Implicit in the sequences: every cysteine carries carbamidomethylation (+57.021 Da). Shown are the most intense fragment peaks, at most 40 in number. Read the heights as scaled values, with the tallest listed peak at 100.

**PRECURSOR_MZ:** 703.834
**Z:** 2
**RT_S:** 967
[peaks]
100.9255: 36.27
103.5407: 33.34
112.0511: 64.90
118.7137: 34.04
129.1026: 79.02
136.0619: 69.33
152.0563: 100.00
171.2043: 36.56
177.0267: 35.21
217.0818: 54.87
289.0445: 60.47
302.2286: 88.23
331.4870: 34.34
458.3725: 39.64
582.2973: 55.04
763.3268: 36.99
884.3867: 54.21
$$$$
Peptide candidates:
#1 SEVAEKPM[Oxidation]ETNR: about even
Measured neutral mass: 1405.653 Da
Labelled peaks: 217.0818 b2, 763.3268 y6

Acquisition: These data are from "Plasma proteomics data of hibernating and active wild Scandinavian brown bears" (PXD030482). This sample is of Ursus arctos arctos origin. Conditions of this sample: material: blood plasma (EDTA); extract: 50K MWCO filter permeate. For digestion, trypsin was used. Fragmentation by HCD; spectra measured on Q Exactive HF.